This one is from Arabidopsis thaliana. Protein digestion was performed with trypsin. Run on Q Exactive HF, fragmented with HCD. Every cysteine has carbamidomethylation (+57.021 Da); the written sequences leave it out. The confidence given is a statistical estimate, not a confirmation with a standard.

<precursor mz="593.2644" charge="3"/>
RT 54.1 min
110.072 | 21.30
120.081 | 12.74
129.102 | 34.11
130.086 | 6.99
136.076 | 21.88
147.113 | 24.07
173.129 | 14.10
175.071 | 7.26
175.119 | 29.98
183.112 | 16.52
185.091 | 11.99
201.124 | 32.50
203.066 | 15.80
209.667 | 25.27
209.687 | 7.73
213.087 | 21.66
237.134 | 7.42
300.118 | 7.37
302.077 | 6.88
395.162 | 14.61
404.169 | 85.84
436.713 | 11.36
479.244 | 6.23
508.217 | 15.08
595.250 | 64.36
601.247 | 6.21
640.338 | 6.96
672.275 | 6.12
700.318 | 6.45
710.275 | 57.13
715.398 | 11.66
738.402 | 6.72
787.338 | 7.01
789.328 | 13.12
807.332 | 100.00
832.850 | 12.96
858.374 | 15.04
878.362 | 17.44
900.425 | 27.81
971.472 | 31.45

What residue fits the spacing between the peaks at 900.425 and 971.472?
Measured gap 71.047 versus residue mass 71.037: a match to alanine (A).

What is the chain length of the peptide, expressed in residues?
A total of 17 residues.

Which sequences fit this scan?
LSVGGHDYAAPDSSMDR
Confidence in the match: high
Lower-ranked matches: none found

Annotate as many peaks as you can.
110.07 [Imm-H], 136.08 [Imm-Y], 173.13 [a2], 175.07 [int SS], 175.12 [y1], 183.11 [b2-H2O], 185.09 [int PD-CO], 201.12 [b2], 203.07 [int DS], 213.09 [int PD], 300.12 [int PDS], 395.16 [y7-H2O++], 404.17 [y7++], 508.22 [y4], 595.25 [y5], 710.28 [y6], 789.33 [y15++], 807.33 [y7], 832.85 [y16++], 878.36 [y8], 900.43 [b9], 971.47 [b10]

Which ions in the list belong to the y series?
y1, y4, y5, y6, y7, y8, y15 and y16.

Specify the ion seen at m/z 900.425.
You are looking at b9 at m/z 900.425, which corresponds to the first 9 residues (LSVGGHDYA), charge 1+.